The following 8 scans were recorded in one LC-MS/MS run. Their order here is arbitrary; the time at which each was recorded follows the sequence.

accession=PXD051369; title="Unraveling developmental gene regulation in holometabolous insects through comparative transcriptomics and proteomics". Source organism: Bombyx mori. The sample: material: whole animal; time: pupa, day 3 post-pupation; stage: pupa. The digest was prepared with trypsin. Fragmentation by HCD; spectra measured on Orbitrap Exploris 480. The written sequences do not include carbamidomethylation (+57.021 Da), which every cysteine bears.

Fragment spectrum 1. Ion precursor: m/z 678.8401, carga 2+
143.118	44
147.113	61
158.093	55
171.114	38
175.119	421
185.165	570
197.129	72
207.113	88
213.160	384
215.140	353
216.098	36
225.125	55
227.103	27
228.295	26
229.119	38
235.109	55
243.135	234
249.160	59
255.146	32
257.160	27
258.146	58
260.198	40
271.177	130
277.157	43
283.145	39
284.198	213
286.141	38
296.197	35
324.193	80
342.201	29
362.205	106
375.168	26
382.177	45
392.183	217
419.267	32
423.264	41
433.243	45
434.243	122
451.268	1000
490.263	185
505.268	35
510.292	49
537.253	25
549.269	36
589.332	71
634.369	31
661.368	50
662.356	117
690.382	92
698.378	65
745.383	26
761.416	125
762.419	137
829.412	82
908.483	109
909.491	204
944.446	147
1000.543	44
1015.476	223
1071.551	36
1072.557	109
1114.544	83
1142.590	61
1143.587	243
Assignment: ELVADMSTSYIK [99%]
Peak labels:
143.118	44 "n/a"
147.113	61 "y1"
158.093	55 "n/a"
171.114	38 "n/a"
175.119	421 "n/a"
185.165	570 "n/a"
197.129	72 "n/a"
207.113	88 "n/a"
213.160	384 "n/a"
215.140	353 "a2"
216.098	36 "n/a"
225.125	55 "b2-H2O"
227.103	27 "n/a"
228.295	26 "n/a"
229.119	38 "n/a"
235.109	55 "n/a"
243.135	234 "b2"
249.160	59 "n/a"
255.146	32 "n/a"
257.160	27 "n/a"
258.146	58 "n/a"
260.198	40 "y2"
271.177	130 "n/a"
277.157	43 "n/a"
283.145	39 "n/a"
284.198	213 "n/a"
286.141	38 "internal VAD"
296.197	35 "n/a"
324.193	80 "b3-H2O"
342.201	29 "b3"
362.205	106 "n/a"
375.168	26 "n/a"
382.177	45 "n/a"
392.183	217 "n/a"
419.267	32 "n/a"
423.264	41 "y3"
433.243	45 "n/a"
434.243	122 "n/a"
451.268	1000 "n/a"
490.263	185 "n/a"
505.268	35 "n/a"
510.292	49 "y4"
537.253	25 "n/a"
549.269	36 "y10-NH3 2+"
589.332	71 "n/a"
634.369	31 "n/a"
661.368	50 "n/a"
662.356	117 "n/a"
690.382	92 "n/a"
698.378	65 "y6"
745.383	26 "n/a"
761.416	125 "n/a"
762.419	137 "n/a"
829.412	82 "y7"
908.483	109 "n/a"
909.491	204 "n/a"
944.446	147 "y8"
1000.543	44 "n/a"
1015.476	223 "y9"
1071.551	36 "n/a"
1072.557	109 "n/a"
1114.544	83 "y10"
1142.590	61 "n/a"
1143.587	243 "n/a"
Apparently also in the isolation window: VIAYFATVGASQK (2+, m/z 677.87): b2 (213.160), b3 (284.198), y3 (362.205), y4 (433.243), y5 (490.263), y6 (589.332), y7 (690.382), y8 (761.416), y9 (908.483), y10 (1071.551), y11 (1142.590)
tR = 77.7 min

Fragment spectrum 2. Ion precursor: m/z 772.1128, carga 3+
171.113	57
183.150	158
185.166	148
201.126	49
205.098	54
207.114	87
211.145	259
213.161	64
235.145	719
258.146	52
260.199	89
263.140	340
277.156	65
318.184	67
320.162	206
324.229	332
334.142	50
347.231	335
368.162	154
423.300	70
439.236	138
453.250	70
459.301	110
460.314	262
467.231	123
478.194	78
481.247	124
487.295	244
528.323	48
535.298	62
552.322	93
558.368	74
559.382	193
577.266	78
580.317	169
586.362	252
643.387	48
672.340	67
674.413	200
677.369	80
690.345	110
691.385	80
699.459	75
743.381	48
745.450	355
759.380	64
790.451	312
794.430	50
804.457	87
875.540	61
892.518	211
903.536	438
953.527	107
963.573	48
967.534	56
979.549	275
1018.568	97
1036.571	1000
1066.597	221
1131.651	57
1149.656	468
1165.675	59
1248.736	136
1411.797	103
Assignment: VYGFIPLLYVIGSFADVLSLK [99%]
Peak labels:
171.113	57 "internal IG"
183.150	158 "internal IP-CO"
185.166	148 "internal VI-CO"
201.126	49 "internal LS"
205.098	54 "internal GF"
207.114	87 "n/a"
211.145	259 "internal IP"
213.161	64 "internal VI"
235.145	719 "a2"
258.146	52 "internal IGS"
260.199	89 "y2"
263.140	340 "b2"
277.156	65 "internal LY"
318.184	67 "internal GFI"
320.162	206 "b3"
324.229	332 "internal IPL"
334.142	50 "internal FAD"
347.231	335 "y3"
368.162	154 "internal YGF"
423.300	70 "n/a"
439.236	138 "a4"
453.250	70 "n/a"
459.301	110 "n/a"
460.314	262 "y4"
467.231	123 "b4"
478.194	78 "n/a"
481.247	124 "internal YGFI"
487.295	244 "internal PLLY"
528.323	48 "n/a"
535.298	62 "n/a"
552.322	93 "a5"
558.368	74 "n/a"
559.382	193 "y5"
577.266	78 "n/a"
580.317	169 "b5"
586.362	252 "internal PLLYV"
643.387	48 "n/a"
672.340	67 "n/a"
674.413	200 "y6"
677.369	80 "b6"
690.345	110 "n/a"
691.385	80 "n/a"
699.459	75 "n/a"
743.381	48 "n/a"
745.450	355 "y7"
759.380	64 "n/a"
790.451	312 "b7"
794.430	50 "n/a"
804.457	87 "n/a"
875.540	61 "a8"
892.518	211 "y8"
903.536	438 "b8"
953.527	107 "n/a"
963.573	48 "n/a"
967.534	56 "n/a"
979.549	275 "y9"
1018.568	97 "y10-H2O"
1036.571	1000 "y10"
1066.597	221 "b9"
1131.651	57 "y11-H2O"
1149.656	468 "y11"
1165.675	59 "b10"
1248.736	136 "y12"
1411.797	103 "y13"
tR = 115.3 min

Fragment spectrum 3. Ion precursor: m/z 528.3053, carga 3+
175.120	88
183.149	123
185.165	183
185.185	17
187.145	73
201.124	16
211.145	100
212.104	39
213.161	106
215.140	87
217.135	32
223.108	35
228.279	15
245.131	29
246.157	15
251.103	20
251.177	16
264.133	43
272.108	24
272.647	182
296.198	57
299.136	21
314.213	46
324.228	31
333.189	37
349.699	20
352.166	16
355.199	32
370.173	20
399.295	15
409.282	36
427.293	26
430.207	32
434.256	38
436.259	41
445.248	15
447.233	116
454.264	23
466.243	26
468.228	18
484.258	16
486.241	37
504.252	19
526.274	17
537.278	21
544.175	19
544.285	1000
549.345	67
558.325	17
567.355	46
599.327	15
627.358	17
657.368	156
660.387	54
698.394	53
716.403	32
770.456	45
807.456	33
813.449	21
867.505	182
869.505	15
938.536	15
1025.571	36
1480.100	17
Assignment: IVTLMSAPIIPNSAR [99%]
Peak labels:
175.120	88 "y1"
183.149	123 "internal PI-CO"
185.165	183 "a2"
185.185	17 "n/a"
187.145	73 "internal TL-CO"
201.124	16 "internal VT"
211.145	100 "internal PI"
212.104	39 "internal PN"
213.161	106 "b2"
215.140	87 "internal TL"
217.135	32 "n/a"
223.108	35 "n/a"
228.279	15 "n/a"
245.131	29 "internal LM"
246.157	15 "y2"
251.103	20 "n/a"
251.177	16 "n/a"
264.133	43 "y5-NH3 2+"
272.108	24 "n/a"
272.647	182 "y5 2+"
296.198	57 "b3-H2O"
299.136	21 "internal PNS"
314.213	46 "b3"
324.228	31 "internal PII"
333.189	37 "y3"
349.699	20 "n/a"
352.166	16 "n/a"
355.199	32 "n/a"
370.173	20 "internal PNSA"
399.295	15 "a4"
409.282	36 "b4-H2O"
427.293	26 "b4"
430.207	32 "y4-NH3"
434.256	38 "y8 2+"
436.259	41 "n/a"
445.248	15 "internal VTLM"
447.233	116 "y4"
454.264	23 "n/a"
466.243	26 "n/a"
468.228	18 "n/a"
484.258	16 "n/a"
486.241	37 "n/a"
504.252	19 "n/a"
526.274	17 "y5-H2O"
537.278	21 "n/a"
544.175	19 "n/a"
544.285	1000 "y5"
549.345	67 "n/a"
558.325	17 "b5"
567.355	46 "n/a"
599.327	15 "n/a"
627.358	17 "b6-H2O"
657.368	156 "y6"
660.387	54 "n/a"
698.394	53 "b7-H2O"
716.403	32 "b7"
770.456	45 "y7"
807.456	33 "n/a"
813.449	21 "b8"
867.505	182 "y8"
869.505	15 "n/a"
938.536	15 "y9"
1025.571	36 "y10"
1480.100	17 "n/a"
tR = 100.0 min

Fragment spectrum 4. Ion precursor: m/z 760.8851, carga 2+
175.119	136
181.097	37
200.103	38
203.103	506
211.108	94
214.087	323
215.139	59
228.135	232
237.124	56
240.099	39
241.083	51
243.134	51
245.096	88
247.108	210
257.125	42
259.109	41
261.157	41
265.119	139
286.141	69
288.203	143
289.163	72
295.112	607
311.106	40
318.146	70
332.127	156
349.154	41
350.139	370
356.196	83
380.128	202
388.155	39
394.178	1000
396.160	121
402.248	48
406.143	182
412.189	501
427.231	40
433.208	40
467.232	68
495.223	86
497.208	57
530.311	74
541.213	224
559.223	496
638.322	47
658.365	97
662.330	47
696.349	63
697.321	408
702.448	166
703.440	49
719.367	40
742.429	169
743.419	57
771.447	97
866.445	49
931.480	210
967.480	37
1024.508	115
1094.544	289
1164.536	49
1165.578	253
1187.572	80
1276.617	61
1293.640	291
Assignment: VQQAYCLQQINR [99%]
Peak labels:
175.119	136 "y1"
181.097	37 "n/a"
200.103	38 "n/a"
203.103	506 "n/a"
211.108	94 "b2-NH3"
214.087	323 "n/a"
215.139	59 "n/a"
228.135	232 "b2"
237.124	56 "n/a"
240.099	39 "n/a"
241.083	51 "n/a"
243.134	51 "n/a"
245.096	88 "n/a"
247.108	210 "n/a"
257.125	42 "n/a"
259.109	41 "n/a"
261.157	41 "n/a"
265.119	139 "n/a"
286.141	69 "n/a"
288.203	143 "n/a"
289.163	72 "y2"
295.112	607 "n/a"
311.106	40 "n/a"
318.146	70 "n/a"
332.127	156 "n/a"
349.154	41 "n/a"
350.139	370 "n/a"
356.196	83 "b3"
380.128	202 "n/a"
388.155	39 "n/a"
394.178	1000 "n/a"
396.160	121 "n/a"
402.248	48 "y3"
406.143	182 "n/a"
412.189	501 "n/a"
427.231	40 "b4"
433.208	40 "n/a"
467.232	68 "n/a"
495.223	86 "n/a"
497.208	57 "n/a"
530.311	74 "y4"
541.213	224 "n/a"
559.223	496 "n/a"
638.322	47 "n/a"
658.365	97 "y5"
662.330	47 "n/a"
696.349	63 "n/a"
697.321	408 "n/a"
702.448	166 "n/a"
703.440	49 "n/a"
719.367	40 "n/a"
742.429	169 "n/a"
743.419	57 "n/a"
771.447	97 "y6"
866.445	49 "n/a"
931.480	210 "y7"
967.480	37 "n/a"
1024.508	115 "n/a"
1094.544	289 "y8"
1164.536	49 "n/a"
1165.578	253 "y9"
1187.572	80 "n/a"
1276.617	61 "y10-NH3"
1293.640	291 "y10"
tR = 56.8 min

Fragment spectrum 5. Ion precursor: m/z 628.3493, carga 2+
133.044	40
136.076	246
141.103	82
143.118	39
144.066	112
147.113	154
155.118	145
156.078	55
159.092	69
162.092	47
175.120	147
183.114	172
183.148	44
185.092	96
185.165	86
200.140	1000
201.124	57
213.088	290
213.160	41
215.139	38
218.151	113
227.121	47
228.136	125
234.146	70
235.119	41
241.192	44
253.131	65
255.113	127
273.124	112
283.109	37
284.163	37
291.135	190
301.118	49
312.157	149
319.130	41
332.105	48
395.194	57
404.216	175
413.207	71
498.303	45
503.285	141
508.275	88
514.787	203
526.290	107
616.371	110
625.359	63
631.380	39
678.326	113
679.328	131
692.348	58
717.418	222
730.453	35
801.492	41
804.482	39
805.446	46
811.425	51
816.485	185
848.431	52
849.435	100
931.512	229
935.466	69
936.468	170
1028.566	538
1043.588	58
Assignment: NLPDVTLVGEAK [99%]
Peak labels:
133.044	40 "n/a"
136.076	246 "n/a"
141.103	82 "n/a"
143.118	39 "n/a"
144.066	112 "n/a"
147.113	154 "y1"
155.118	145 "n/a"
156.078	55 "n/a"
159.092	69 "n/a"
162.092	47 "n/a"
175.120	147 "n/a"
183.114	172 "n/a"
183.148	44 "n/a"
185.092	96 "internal PD-CO"
185.165	86 "internal LV-CO"
200.140	1000 "a2"
201.124	57 "y2-NH3"
213.088	290 "internal PD"
213.160	41 "internal LV"
215.139	38 "internal TL"
218.151	113 "y2"
227.121	47 "n/a"
228.136	125 "b2"
234.146	70 "n/a"
235.119	41 "n/a"
241.192	44 "n/a"
253.131	65 "n/a"
255.113	127 "n/a"
273.124	112 "n/a"
283.109	37 "n/a"
284.163	37 "n/a"
291.135	190 "n/a"
301.118	49 "n/a"
312.157	149 "internal PDV"
319.130	41 "n/a"
332.105	48 "n/a"
395.194	57 "n/a"
404.216	175 "y4"
413.207	71 "internal PDVT"
498.303	45 "n/a"
503.285	141 "y5"
508.275	88 "n/a"
514.787	203 "y10 2+"
526.290	107 "internal PDVTL"
616.371	110 "y6"
625.359	63 "internal PDVTLV"
631.380	39 "n/a"
678.326	113 "n/a"
679.328	131 "n/a"
692.348	58 "n/a"
717.418	222 "y7"
730.453	35 "n/a"
801.492	41 "n/a"
804.482	39 "n/a"
805.446	46 "n/a"
811.425	51 "n/a"
816.485	185 "y8"
848.431	52 "n/a"
849.435	100 "n/a"
931.512	229 "y9"
935.466	69 "n/a"
936.468	170 "n/a"
1028.566	538 "y10"
1043.588	58 "n/a"
tR = 80.5 min

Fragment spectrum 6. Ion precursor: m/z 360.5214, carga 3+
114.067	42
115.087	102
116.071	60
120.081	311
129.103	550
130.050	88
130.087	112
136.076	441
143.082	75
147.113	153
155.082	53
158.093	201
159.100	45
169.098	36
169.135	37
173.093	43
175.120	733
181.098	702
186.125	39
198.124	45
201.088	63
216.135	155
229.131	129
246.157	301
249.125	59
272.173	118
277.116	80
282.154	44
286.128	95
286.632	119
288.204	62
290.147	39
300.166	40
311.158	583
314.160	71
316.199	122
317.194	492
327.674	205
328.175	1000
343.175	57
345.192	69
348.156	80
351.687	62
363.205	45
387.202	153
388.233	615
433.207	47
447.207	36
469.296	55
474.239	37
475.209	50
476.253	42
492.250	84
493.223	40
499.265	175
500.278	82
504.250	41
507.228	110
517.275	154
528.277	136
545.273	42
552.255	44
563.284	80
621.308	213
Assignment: SKFEAEAAAR [99%]
Peak labels:
114.067	42 "n/a"
115.087	102 "n/a"
116.071	60 "n/a"
120.081	311 "F immonium"
129.103	550 "n/a"
130.050	88 "n/a"
130.087	112 "n/a"
136.076	441 "n/a"
143.082	75 "n/a"
147.113	153 "n/a"
155.082	53 "n/a"
158.093	201 "y1-NH3"
159.100	45 "y3 2+"
169.098	36 "n/a"
169.135	37 "n/a"
173.093	43 "n/a"
175.120	733 "y1"
181.098	702 "n/a"
186.125	39 "n/a"
198.124	45 "b2-H2O"
201.088	63 "n/a"
216.135	155 "b2"
229.131	129 "y2-NH3"
246.157	301 "y2"
249.125	59 "n/a"
272.173	118 "n/a"
277.116	80 "n/a"
282.154	44 "n/a"
286.128	95 "n/a"
286.632	119 "n/a"
288.204	62 "n/a"
290.147	39 "n/a"
300.166	40 "y3-NH3"
311.158	583 "n/a"
314.160	71 "n/a"
316.199	122 "n/a"
317.194	492 "y3"
327.674	205 "n/a"
328.175	1000 "n/a"
343.175	57 "n/a"
345.192	69 "b3-H2O"
348.156	80 "internal FEA"
351.687	62 "n/a"
363.205	45 "b3"
387.202	153 "n/a"
388.233	615 "y4"
433.207	47 "n/a"
447.207	36 "n/a"
469.296	55 "n/a"
474.239	37 "b4-H2O"
475.209	50 "n/a"
476.253	42 "internal KFEA"
492.250	84 "b4"
493.223	40 "n/a"
499.265	175 "y5-H2O"
500.278	82 "n/a"
504.250	41 "n/a"
507.228	110 "n/a"
517.275	154 "y5"
528.277	136 "n/a"
545.273	42 "b5-H2O"
552.255	44 "n/a"
563.284	80 "b5"
621.308	213 "n/a"
tR = 28.6 min

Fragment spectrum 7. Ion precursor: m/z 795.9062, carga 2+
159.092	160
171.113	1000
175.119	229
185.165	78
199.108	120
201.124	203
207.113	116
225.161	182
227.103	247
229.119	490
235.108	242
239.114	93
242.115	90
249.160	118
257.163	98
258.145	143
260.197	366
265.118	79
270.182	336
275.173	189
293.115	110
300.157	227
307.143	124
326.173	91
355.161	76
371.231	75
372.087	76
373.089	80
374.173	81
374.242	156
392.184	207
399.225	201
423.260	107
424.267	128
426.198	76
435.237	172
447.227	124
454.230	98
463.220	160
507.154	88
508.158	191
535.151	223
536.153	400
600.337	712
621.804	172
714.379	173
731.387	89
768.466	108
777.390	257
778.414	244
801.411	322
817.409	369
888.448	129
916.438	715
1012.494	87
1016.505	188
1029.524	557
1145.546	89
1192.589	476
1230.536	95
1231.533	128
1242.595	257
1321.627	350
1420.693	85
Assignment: VAVEYLDSNPEVQK [99%]
Peak labels:
159.092	160 "n/a"
171.113	1000 "b2"
175.119	229 "n/a"
185.165	78 "n/a"
199.108	120 "internal PE-CO"
201.124	203 "internal VE-CO"
207.113	116 "n/a"
225.161	182 "n/a"
227.103	247 "internal PE"
229.119	490 "internal VE"
235.108	242 "n/a"
239.114	93 "n/a"
242.115	90 "n/a"
249.160	118 "n/a"
257.163	98 "y2-H2O"
258.145	143 "y2-NH3"
260.197	366 "n/a"
265.118	79 "internal EY-CO"
270.182	336 "b3"
275.173	189 "y2"
293.115	110 "internal EY"
300.157	227 "internal AVE"
307.143	124 "n/a"
326.173	91 "internal PEV"
355.161	76 "n/a"
371.231	75 "a4"
372.087	76 "n/a"
373.089	80 "n/a"
374.173	81 "internal VEY-H2O"
374.242	156 "y3"
392.184	207 "internal VEY"
399.225	201 "b4"
423.260	107 "n/a"
424.267	128 "n/a"
426.198	76 "n/a"
435.237	172 "n/a"
447.227	124 "n/a"
454.230	98 "internal PEVQ"
463.220	160 "internal AVEY"
507.154	88 "n/a"
508.158	191 "n/a"
535.151	223 "n/a"
536.153	400 "n/a"
600.337	712 "y5"
621.804	172 "n/a"
714.379	173 "y6"
731.387	89 "n/a"
768.466	108 "n/a"
777.390	257 "n/a"
778.414	244 "n/a"
801.411	322 "y7"
817.409	369 "n/a"
888.448	129 "n/a"
916.438	715 "y8"
1012.494	87 "y9-NH3"
1016.505	188 "n/a"
1029.524	557 "y9"
1145.546	89 "n/a"
1192.589	476 "y10"
1230.536	95 "n/a"
1231.533	128 "n/a"
1242.595	257 "n/a"
1321.627	350 "y11"
1420.693	85 "y12"
Apparently also in the isolation window: YALPEGAAPETVESR (2+, m/z 795.40): y1 (175.119), b2 (235.108), y7 (817.409), y8 (888.448), y10 (1016.505), y11 (1145.546), y12 (1242.595)
tR = 66.5 min

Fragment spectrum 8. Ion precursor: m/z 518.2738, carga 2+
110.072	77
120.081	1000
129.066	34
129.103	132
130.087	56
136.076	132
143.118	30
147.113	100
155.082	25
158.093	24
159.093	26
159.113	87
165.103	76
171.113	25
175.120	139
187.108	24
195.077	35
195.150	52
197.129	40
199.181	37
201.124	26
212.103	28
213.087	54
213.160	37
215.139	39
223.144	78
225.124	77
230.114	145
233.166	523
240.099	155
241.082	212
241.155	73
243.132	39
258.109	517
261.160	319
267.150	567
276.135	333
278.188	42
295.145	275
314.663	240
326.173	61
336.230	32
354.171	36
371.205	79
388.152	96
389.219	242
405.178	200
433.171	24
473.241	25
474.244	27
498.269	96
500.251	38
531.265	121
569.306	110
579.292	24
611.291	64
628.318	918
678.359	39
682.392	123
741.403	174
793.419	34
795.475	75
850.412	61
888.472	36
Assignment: FFLPGNNAR [99%]
Peak labels:
110.072	77 "n/a"
120.081	1000 "F immonium"
129.066	34 "n/a"
129.103	132 "n/a"
130.087	56 "n/a"
136.076	132 "n/a"
143.118	30 "n/a"
147.113	100 "n/a"
155.082	25 "internal PG"
158.093	24 "y1-NH3"
159.093	26 "n/a"
159.113	87 "n/a"
165.103	76 "n/a"
171.113	25 "n/a"
175.120	139 "y1"
187.108	24 "n/a"
195.077	35 "n/a"
195.150	52 "n/a"
197.129	40 "n/a"
199.181	37 "n/a"
201.124	26 "n/a"
212.103	28 "n/a"
213.087	54 "n/a"
213.160	37 "n/a"
215.139	39 "n/a"
223.144	78 "n/a"
225.124	77 "n/a"
230.114	145 "n/a"
233.166	523 "internal FL-CO"
240.099	155 "n/a"
241.082	212 "n/a"
241.155	73 "n/a"
243.132	39 "n/a"
258.109	517 "n/a"
261.160	319 "internal FL"
267.150	567 "a2"
276.135	333 "n/a"
278.188	42 "n/a"
295.145	275 "b2"
314.663	240 "y6 2+"
326.173	61 "n/a"
336.230	32 "n/a"
354.171	36 "n/a"
371.205	79 "y7 2+"
388.152	96 "n/a"
389.219	242 "n/a"
405.178	200 "n/a"
433.171	24 "n/a"
473.241	25 "n/a"
474.244	27 "y4"
498.269	96 "n/a"
500.251	38 "n/a"
531.265	121 "y5"
569.306	110 "n/a"
579.292	24 "n/a"
611.291	64 "y6-NH3"
628.318	918 "y6"
678.359	39 "n/a"
682.392	123 "n/a"
741.403	174 "y7"
793.419	34 "n/a"
795.475	75 "n/a"
850.412	61 "n/a"
888.472	36 "y8"
tR = 69.7 min